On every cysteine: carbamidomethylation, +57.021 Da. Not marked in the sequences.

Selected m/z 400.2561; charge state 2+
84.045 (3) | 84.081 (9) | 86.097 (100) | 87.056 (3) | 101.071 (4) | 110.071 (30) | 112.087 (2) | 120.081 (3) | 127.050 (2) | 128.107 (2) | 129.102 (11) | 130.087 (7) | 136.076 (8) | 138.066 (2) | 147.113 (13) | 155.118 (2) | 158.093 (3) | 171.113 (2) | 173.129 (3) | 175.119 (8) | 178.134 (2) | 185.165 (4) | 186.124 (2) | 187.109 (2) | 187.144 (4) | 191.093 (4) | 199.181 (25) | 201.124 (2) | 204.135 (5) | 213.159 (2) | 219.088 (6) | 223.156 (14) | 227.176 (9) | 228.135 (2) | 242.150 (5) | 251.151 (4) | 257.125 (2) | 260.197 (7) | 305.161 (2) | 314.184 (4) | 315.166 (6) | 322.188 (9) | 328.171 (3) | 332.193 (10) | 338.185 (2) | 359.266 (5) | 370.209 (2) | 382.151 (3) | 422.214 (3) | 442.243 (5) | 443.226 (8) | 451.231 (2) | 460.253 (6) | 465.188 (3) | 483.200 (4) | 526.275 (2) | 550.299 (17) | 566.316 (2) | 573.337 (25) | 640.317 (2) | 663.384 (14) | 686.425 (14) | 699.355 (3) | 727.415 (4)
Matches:
1) ILIQQGK (99%)
PTMs: none; Mass error: +1.6 ppm; Backbone bonds with an ion: 6 of 6; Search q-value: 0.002; Source protein: Uncharacterized protein (101744752, A0A8R1WGY3); Residues: 390-396; Protein's organism: Bombyx mori; Measured neutral mass: 798.498 Da; Residues whose order the peaks leave open: none
Annotation:
84.045 → imm. Q-NH3
84.081 → imm. K-NH3
86.097 → imm. L/I
101.071 → imm. Q
129.102 → y1-H2O
130.087 → y1-NH3
147.113 → y1
186.124 → y2-H2O
187.109 → y2-NH3
199.181 → a2
204.135 → y2
227.176 → b2
242.150 → int IQ
257.125 → int QQ
314.184 → y3-H2O
315.166 → y3-NH3
332.193 → y3
370.209 → int IQQ
442.243 → y4-H2O
443.226 → y4-NH3
460.253 → y4
573.337 → y5
686.425 → y6
Looks chimeric with: GNRPTNSIVLK/3 at m/z 400.24, with y2 260.197, b3 328.171, y3 359.266, b5 526.275, b6 640.317

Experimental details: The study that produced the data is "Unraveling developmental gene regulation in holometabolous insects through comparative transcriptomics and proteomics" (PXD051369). Species of origin: Bombyx mori. Experimental condition: material: whole animal; time: pupa, day 3 post-pupation; stage: pupa. Proteins were subjected to digestion with trypsin. Spectra from Orbitrap Exploris 480, fragmentation method HCD.